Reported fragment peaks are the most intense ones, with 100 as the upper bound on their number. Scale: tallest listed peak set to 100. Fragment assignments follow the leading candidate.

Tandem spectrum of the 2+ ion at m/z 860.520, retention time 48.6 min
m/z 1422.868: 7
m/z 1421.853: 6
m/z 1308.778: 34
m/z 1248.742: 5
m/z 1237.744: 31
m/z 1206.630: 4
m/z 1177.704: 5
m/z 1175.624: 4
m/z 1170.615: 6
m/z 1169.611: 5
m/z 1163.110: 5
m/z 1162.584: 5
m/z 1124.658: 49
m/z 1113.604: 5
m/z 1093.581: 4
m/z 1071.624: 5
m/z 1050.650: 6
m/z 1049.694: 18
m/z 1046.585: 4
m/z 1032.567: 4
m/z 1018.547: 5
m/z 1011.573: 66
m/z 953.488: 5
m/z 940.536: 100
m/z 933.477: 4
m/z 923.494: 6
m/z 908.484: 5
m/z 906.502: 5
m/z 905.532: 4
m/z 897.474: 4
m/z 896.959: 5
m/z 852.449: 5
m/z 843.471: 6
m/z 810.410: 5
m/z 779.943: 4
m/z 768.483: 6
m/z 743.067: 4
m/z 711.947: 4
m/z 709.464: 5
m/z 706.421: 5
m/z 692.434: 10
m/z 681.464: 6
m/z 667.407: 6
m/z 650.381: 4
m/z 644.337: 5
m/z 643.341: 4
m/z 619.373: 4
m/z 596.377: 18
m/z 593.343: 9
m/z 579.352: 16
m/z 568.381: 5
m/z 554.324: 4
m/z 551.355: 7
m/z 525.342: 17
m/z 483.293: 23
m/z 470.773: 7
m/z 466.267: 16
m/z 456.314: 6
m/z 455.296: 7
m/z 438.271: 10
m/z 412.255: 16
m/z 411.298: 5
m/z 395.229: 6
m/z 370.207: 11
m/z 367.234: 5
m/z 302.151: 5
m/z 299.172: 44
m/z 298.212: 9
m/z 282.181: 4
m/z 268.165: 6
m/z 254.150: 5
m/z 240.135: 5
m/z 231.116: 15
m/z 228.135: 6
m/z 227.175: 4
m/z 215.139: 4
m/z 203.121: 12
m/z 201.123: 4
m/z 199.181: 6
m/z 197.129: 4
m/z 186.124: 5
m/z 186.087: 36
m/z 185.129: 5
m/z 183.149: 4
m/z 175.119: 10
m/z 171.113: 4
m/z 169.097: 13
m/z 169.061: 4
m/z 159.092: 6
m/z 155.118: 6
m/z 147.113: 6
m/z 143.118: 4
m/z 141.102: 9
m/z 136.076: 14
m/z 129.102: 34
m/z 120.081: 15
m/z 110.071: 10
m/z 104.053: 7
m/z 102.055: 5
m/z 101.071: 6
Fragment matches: 175.119 -> y1 +R | 593.343 -> y5 | 706.421 -> y6 +I | 940.536 -> y8 +PH | 470.773 -> y8(2+) | 1011.573 -> y9 +A | 1124.658 -> y10 +L | 1237.744 -> y11 +L | 619.373 -> y11(2+) | 1308.778 -> y12 +A | 1421.853 -> y13 +L | 186.087 -> b2 +AN | 299.172 -> b3 +L | 412.255 -> b4 +L | 483.293 -> b5 +A | 596.377 -> b6 +L | 709.464 -> b7 +L | 554.324 -> y10-NH3(2+) | 169.061 -> b2-NH3 | 395.229 -> b4-NH3 | 466.267 -> b5-NH3 | 579.352 -> b6-NH3 | 692.434 -> b7-NH3 | 455.296 -> a5 | 568.381 -> a6 | 681.464 -> a7 | 141.102 -> internal-AP-CO | 169.097 -> internal-AP | 185.129 -> internal-LA | 199.181 -> internal-LL-CO | 227.175 -> internal-LL | 228.135 -> internal-NL | 282.181 -> internal-LAP | 298.212 -> internal-LLA | 411.298 -> internal-LLAL | 110.071 -> imm. H | 136.076 -> imm. Y | 1422.868 -> y13 M+1
Possible identities:
#1 ANLLALLAPHIALAYR [99%]
Modifications: none
Monoisotopic mass: 1719.0196 Da
Matched intensity: 61%
Protein match: DNA replication and repair protein RecF (recF, B2UPF6)
Organism: Akkermansia muciniphila
Precursor neutral mass: 1719.025 Da
Residues the ladder does not order: A1-N2, P9-H10, A12-Y15

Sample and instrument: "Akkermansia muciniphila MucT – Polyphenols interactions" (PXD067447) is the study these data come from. Derived from Akkermansia muciniphila ATCC BAA-835. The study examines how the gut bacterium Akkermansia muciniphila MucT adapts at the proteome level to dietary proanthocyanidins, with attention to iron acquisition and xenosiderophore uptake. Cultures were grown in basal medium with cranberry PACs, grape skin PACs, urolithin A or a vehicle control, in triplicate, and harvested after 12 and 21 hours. Experimental condition: strain: MucT (ATCC BAA-835); material: cells; medium: basal medium; treatment: vehicle control; time: 21 h. Proteins were cut into peptides with trypsin. Spectra were acquired by HCD fragmentation; the instrument was Orbitrap Exploris 480.